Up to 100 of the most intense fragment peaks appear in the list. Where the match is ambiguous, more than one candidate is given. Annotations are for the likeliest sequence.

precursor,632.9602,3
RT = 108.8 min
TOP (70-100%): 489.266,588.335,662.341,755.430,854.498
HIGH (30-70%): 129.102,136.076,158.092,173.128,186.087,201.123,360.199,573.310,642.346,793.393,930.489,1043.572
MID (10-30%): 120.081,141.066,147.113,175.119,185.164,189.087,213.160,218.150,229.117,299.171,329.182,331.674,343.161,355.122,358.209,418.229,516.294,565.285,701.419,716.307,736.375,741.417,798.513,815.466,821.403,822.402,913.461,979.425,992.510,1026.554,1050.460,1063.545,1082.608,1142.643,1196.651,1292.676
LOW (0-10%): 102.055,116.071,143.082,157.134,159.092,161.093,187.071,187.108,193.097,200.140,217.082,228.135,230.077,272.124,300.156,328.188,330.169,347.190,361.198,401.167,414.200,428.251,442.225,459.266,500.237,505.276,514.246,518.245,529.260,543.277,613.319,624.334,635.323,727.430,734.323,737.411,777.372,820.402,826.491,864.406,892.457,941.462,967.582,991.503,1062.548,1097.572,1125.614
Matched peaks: 175.12 y1 +R; 361.20 y2 +W; 565.29 y4 +GF; 662.34 y5 +P; 331.67 y5²⁺; 777.37 y6 +D; 864.41 y7 +S; 979.43 y8 +D; 1050.46 y9 +A; 189.09 b2 +ST; 518.25 b5 +SEL; 734.32 b7 +SE; 158.09 y1-NH3; 500.24 b5-H2O; 716.31 b7-H2O; 161.09 a2; 102.06 Imm-E; 120.08 Imm-F; 159.09 Imm-W
Putative IDs:
1) STSELSEIADSDPGFWR, 0.99
Mods: none | Chemical formula: C82H121N21O31 | Monoisotopic mass: 1895.8537 Da | Error: +2.7 ppm | Explained intensity: 16% | Cleavages seen: 11 of 16 | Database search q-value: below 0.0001 | Precursor neutral mass: 1895.859 Da
Likely also present: IKADDVIVIDNLVAAEAK [z=3] - 147.11 y1; 218.15 y2; 347.19 y3; 418.23 y4; 428.25 b4; 489.27 y5; 543.28 b5; 588.34 y6; 642.35 b6; 701.42 y7; 755.43 b7; 815.47 y8; 854.50 b8; 930.49 y9; 967.58 b9; 1043.57 y10; 1082.61 b10; 1142.64 y11; 1196.65 b11

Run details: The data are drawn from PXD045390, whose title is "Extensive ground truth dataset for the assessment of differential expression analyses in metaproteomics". Proteolysis was carried out with trypsin. Instrument and fragmentation method: Orbitrap Exploris 480, HCD.